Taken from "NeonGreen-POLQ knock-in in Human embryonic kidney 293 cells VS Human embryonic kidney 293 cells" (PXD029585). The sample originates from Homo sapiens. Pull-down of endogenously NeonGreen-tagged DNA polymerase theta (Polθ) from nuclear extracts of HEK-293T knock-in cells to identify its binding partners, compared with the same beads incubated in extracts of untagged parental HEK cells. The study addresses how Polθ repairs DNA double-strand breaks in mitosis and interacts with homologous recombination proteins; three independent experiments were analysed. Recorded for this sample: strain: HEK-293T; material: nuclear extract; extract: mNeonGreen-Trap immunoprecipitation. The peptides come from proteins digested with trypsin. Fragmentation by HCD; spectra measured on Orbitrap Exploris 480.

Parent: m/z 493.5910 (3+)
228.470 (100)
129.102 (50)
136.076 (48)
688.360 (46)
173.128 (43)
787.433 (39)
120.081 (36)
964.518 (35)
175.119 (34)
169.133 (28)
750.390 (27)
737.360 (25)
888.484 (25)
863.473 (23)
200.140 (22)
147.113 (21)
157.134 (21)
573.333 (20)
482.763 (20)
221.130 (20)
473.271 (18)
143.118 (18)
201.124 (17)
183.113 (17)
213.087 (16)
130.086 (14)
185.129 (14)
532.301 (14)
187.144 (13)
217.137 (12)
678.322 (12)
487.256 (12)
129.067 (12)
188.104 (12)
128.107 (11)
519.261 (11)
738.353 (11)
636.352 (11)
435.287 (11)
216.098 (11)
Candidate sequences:
1) NTEAVTLNFRGEK - confident
Mods: none; Chemical formula: C63H103N19O22; Calculated monoisotopic mass: 1477.7525 Da; Explained intensity: 29%; Bonds covered: 7 of 12; Precursor neutral mass: 1477.751 Da; Order taken from the database: N1-T2, E3-A4, F9-E12
Peak identities:
imm F: 120.081
y1-H2O: 129.102
y1-NH3: 130.086
y1: 147.113
a2: 188.104
b2: 216.098
y8²⁺: 482.763
y9²⁺: 532.301
y5: 636.352
y6: 750.390
y7: 863.473
y8: 964.518